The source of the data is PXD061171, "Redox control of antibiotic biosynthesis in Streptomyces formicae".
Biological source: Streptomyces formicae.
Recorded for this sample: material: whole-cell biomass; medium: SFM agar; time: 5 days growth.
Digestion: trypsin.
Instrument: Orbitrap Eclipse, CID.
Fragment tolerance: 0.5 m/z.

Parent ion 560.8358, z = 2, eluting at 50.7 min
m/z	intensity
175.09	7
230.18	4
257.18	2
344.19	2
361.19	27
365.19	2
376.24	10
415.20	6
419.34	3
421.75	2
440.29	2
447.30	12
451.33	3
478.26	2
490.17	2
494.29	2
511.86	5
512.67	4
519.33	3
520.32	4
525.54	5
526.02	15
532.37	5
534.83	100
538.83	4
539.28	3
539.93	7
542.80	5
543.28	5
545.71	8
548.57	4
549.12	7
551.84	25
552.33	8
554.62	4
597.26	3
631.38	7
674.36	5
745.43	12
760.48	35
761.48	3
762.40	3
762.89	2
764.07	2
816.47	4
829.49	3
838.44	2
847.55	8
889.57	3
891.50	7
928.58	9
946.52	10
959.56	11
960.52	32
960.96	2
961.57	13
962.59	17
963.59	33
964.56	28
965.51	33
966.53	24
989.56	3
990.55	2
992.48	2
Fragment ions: 760.48 -> b5, 361.19 -> y3, 551.84 -> precursor-H2O++, 447.30 -> b2, 745.43 -> y7, 946.52 -> b7, 376.24 -> b1, 928.58 -> b7-H2O, 847.55 -> b6, 631.38 -> b4, 175.09 -> y1, 543.28 -> y5-H2O, 532.37 -> a3, 674.36 -> y6, 829.49 -> b6-H2O, 761.48 -> b5 iso1, 419.34 -> a2, 490.17 -> y4, 344.19 -> y3-NH3, 257.18 -> y2-NH3
ID: [+304.2071]-AAIAESVR
Match probability: 0.99
Competing matches: n/a
Calculated monoisotopic mass: 1119.6573 Da
Precursor mass error: -0.2 ppm
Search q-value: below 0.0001
Organism: Streptomyces formicae
Measured neutral mass: 1119.657 Da
Residues the ladder does not order: I3-A4